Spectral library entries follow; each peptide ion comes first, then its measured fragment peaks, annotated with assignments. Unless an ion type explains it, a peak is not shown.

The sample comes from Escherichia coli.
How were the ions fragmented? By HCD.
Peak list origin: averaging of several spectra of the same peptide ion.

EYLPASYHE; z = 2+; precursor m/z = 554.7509
169.097	6	int(PA)
256.129	4	int(PAS)
265.118	74	a2
275.102	14	b2-18
285.119	42	y2
293.113	51	b2
352.156	49	y6^2
448.182	8	y3
535.214	16	y4
606.250	17	y5
685.292	5	y6-18
703.304	100	y6
816.388	12	y7
Estimated confidence: almost certain

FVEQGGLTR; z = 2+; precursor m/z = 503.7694
72.081	26	imm V
84.045	11	imm E-18
86.097	37	imm L/I
101.071	10	imm Q
102.055	6	imm E
120.081	95	imm F
175.119	18	y1
219.149	100	a2
240.098	11	int(EQ-18)
247.144	26	b2
258.108	20	int(EQ)
276.167	9	y2
446.272	6	y4
614.324	6	y6-17
631.352	23	y6
760.394	38	y7
Estimated confidence: almost certain

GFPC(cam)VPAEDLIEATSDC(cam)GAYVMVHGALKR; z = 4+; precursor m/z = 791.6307
120.081	100	imm F
136.076	37	imm Y
175.119	60	y1
177.102	51	a2
205.097	22	b2
243.133	26	int(IE)
258.091	56	int(PC(cam))
413.166	58	int(PAED)
526.251	33	int(PAEDL)
533.250	20	a5
544.358	39	y5
561.250	47	b5
651.361	32	y12^2
681.415	65	y6
731.380	63	y13^2
780.490	27	y7
788.890	36	y14^2
789.391	39	y14^2 iso1
832.406	73	y15^2
882.930	92	y16^2
883.417	75	y16^2 iso1
911.521	65	y8
918.448	70	y17^2
973.966	43	y18-18^2
982.969	87	y18^2
1010.596	36	y9
1039.514	19	y19^2
1086.498	22	b10
1173.666	34	y10
1301.708	22	y12
Estimated confidence: almost certain

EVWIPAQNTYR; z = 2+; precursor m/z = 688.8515
136.077	4	imm Y
159.093	56	imm W
169.099	3	int(PA)
175.120	8	y1
201.125	11	a2
211.110	3	b2-18
229.120	11	b2
397.189	13	b3-18
415.200	23	b3
425.218	12	y7^2
528.283	3	b4
752.377	4	y6
832.403	4	y7-17
849.427	100	y7
962.511	7	y8
1148.592	7	y9
Estimated confidence: almost certain